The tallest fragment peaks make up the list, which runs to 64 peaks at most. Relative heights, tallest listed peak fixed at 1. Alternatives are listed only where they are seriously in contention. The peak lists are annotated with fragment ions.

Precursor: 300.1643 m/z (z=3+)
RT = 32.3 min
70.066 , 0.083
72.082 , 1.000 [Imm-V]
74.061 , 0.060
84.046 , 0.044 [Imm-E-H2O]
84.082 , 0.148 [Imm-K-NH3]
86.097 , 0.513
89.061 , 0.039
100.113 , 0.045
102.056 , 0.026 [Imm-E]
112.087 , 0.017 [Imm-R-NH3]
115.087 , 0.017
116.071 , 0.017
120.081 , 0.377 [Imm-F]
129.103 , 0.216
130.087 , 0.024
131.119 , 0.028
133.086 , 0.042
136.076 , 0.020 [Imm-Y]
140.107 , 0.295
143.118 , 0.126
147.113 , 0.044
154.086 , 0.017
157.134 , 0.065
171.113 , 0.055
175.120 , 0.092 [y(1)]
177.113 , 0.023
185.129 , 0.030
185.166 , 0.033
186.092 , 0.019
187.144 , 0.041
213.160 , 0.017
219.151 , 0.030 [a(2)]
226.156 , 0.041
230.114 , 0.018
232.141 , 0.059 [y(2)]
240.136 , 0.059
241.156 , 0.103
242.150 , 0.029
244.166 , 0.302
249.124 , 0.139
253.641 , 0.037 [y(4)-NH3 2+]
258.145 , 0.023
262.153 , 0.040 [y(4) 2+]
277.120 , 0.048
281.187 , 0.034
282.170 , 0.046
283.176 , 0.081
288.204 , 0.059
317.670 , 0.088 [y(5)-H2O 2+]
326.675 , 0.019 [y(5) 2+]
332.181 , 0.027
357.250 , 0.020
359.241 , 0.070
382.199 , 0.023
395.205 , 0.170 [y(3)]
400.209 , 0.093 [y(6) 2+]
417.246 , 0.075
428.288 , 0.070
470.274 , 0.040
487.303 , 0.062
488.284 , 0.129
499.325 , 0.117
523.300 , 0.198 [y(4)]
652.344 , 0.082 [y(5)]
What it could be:
- VFEKYGR [99%]
Formula: C42H63N11O11
Theoretical neutral mass: 897.4709 Da
Error: +0.2 ppm
Order not fixed by the main ion series: none

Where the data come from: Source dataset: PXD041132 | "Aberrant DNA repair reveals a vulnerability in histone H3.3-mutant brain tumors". The sample was prepared from Homo sapiens. Conditions of this sample: strain: U2OS; material: cells (histone gel bands from total extract). The proteins had been digested by trypsin. Spectra were recorded on Q Exactive HF using HCD fragmentation.